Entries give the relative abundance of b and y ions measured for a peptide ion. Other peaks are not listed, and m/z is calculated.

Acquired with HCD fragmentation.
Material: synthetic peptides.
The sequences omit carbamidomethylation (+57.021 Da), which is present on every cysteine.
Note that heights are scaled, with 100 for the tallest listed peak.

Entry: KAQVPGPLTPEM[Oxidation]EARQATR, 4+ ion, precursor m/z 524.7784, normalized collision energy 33
m/z 602.791 I 100 [y10(2+)],
m/z 581.341 I 94 [b6],
m/z 653.314 I 37 [y11(2+)],
m/z 402.196 I 34 [y10(3+)],
m/z 175.119 I 32 [y1],
m/z 427.266 I 31 [b4],
m/z 351.704 I 13 [y6(2+)],
m/z 709.856 I 13 [y12(2+)],
m/z 446.766 I 11 [b9(2+)],
m/z 554.264 I 11 [y9(2+)],
m/z 791.477 I 11 [b8],
m/z 489.743 I 10 [y8(2+)],
m/z 339.700 I 9 [b7(2+)],
m/z 200.139 I 7 [b2],
m/z 328.198 I 6 [b3],
m/z 557.282 I 5 [y15(3+)],
m/z 291.174 I 4 [b6(2+)],
m/z 435.879 I 4 [y11(3+)],
m/z 505.924 I 4 [y13(3+)],
m/z 758.383 I 4 [y13(2+)],
m/z 590.305 I 3 [y16(3+)],
m/z 786.894 I 3 [y14(2+)],
m/z 892.525 I 3 [b9],
m/z 276.167 I 2 [y2],
m/z 633.332 I 2 [b12(2+)],
m/z 262.663 I 1 [b5(2+)],
m/z 347.204 I 1 [y3],
m/z 416.225 I 1 [y7(2+)]

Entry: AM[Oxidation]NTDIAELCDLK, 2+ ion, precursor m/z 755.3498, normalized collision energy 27
m/z 848.418 I 100 [y7],
m/z 1291.620 I 87 [y11],
m/z 1076.529 I 59 [y9],
m/z 219.080 I 51 [b2],
m/z 961.502 I 41 [y8],
m/z 777.381 I 35 [y6],
m/z 535.254 I 31 [y4],
m/z 648.339 I 31 [y5],
m/z 1177.577 I 31 [y10],
m/z 549.197 I 20 [b5],
m/z 333.123 I 18 [b3],
m/z 434.170 I 15 [b4],
m/z 260.197 I 14 [y2],
m/z 375.224 I 11 [y3],
m/z 662.281 I 11 [b6],
m/z 147.113 I 7 [y1],
m/z 719.831 I 6 [y12(2+)],
m/z 733.319 I 4 [b7],
m/z 862.361 I 4 [b8],
m/z 975.445 I 2 [b9],
m/z 1250.503 I 2 [b11],
m/z 1363.587 I 1 [b12]

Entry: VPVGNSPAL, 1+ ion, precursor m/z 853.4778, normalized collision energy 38
m/z 197.128 I 100 [b2],
m/z 300.192 I 78 [y3],
m/z 353.218 I 19 [b4],
m/z 387.224 I 19 [y4],
m/z 554.293 I 19 [b6],
m/z 467.261 I 18 [b5],
m/z 296.197 I 14 [b3],
m/z 203.139 I 11 [y2],
m/z 754.409 I 11 [y8],
m/z 132.102 I 3 [y1],
m/z 722.383 I 3 [b8],
m/z 657.357 I 2 [y7]

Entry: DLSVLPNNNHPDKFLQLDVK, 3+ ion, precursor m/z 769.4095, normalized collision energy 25
m/z 889.963 I 100 [y15(2+)],
m/z 946.505 I 45 [y16(2+)],
m/z 1039.555 I 36 [y18(2+)],
m/z 996.039 I 13 [y17(2+)],
m/z 316.150 I 10 [b3],
m/z 229.118 I 9 [b2],
m/z 415.219 I 7 [b4],
m/z 246.181 I 4 [y2],
m/z 528.303 I 4 [b5],
m/z 1031.024 I 4 [b18(2+)],
m/z 1202.678 I 4 [y10],
m/z 147.113 I 3 [y1],
m/z 841.436 I 3 [y14(2+)],
m/z 474.292 I 1 [y4],
m/z 727.394 I 1 [y12(2+)],
m/z 916.968 I 1 [b16(2+)],
m/z 990.598 I 1 [y8]

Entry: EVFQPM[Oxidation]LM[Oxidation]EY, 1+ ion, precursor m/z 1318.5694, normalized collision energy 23
m/z 815.331 I 100 [y6],
m/z 1137.495 I 11 [b9],
m/z 943.390 I 10 [y7],
m/z 1008.453 I 10 [b8],
m/z 1090.458 I 10 [y8],
m/z 861.417 I 9 [b7],
m/z 748.333 I 4 [b6],
m/z 504.245 I 1 [b4]

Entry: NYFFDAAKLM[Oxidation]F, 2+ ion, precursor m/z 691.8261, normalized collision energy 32
m/z 425.182 I 100 [b3],
m/z 278.114 I 82 [b2],
m/z 811.402 I 55 [y7],
m/z 958.470 I 54 [y8],
m/z 554.301 I 44 [y4],
m/z 1105.539 I 42 [y9],
m/z 696.375 I 40 [y6],
m/z 166.086 I 26 [y1],
m/z 625.338 I 26 [y5],
m/z 313.122 I 18 [y2],
m/z 1070.531 I 5 [b9]

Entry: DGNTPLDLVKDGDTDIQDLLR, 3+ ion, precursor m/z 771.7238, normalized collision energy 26
m/z 963.513 I 100 [y17(2+)],
m/z 388.146 I 25 [b4],
m/z 287.099 I 13 [b3],
m/z 1014.036 I 12 [y18(2+)],
m/z 644.373 I 11 [y5],
m/z 694.854 I 10 [y12(2+)],
m/z 858.444 I 9 [y15(2+)],
m/z 800.931 I 7 [y14(2+)],
m/z 516.314 I 6 [y4],
m/z 744.389 I 6 [y13(2+)],
m/z 757.457 I 6 [y6],
m/z 872.484 I 6 [y7],
m/z 973.531 I 6 [y8],
m/z 1260.607 I 6 [y11],
m/z 914.986 I 5 [y16(2+)],
m/z 173.056 I 4 [b2],
m/z 401.287 I 4 [y3],
m/z 1145.580 I 4 [y10],
m/z 1388.702 I 3 [y12],
m/z 175.119 I 2 [y1],
m/z 288.203 I 2 [y2],
m/z 778.857 I 2 [b15(2+)],
m/z 1071.058 I 2 [y19(2+)],
m/z 1088.558 I 2 [y9],
m/z 379.232 I 1 [y6(2+)],
m/z 487.269 I 1 [y8(2+)],
m/z 826.394 I 1 [b8]

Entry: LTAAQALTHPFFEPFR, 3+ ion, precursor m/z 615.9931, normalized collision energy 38
m/z 939.472 I 100 [y7],
m/z 419.240 I 29 [y3],
m/z 1177.579 I 18 [y9],
m/z 1076.531 I 17 [y8],
m/z 215.139 I 15 [b2],
m/z 695.351 I 12 [y5],
m/z 175.119 I 10 [y1],
m/z 842.420 I 10 [y6],
m/z 1290.663 I 7 [y10],
m/z 1361.700 I 7 [y11],
m/z 470.240 I 6 [y7(2+)],
m/z 681.354 I 6 [y11(2+)],
m/z 538.769 I 5 [y8(2+)],
m/z 548.283 I 5 [y4],
m/z 286.176 I 4 [b3],
m/z 780.902 I 3 [y13(2+)],
m/z 357.213 I 2 [b4],
m/z 556.309 I 2 [b6],
m/z 816.420 I 2 [y14(2+)],
m/z 645.835 I 1 [y10(2+)],
m/z 745.383 I 1 [y12(2+)]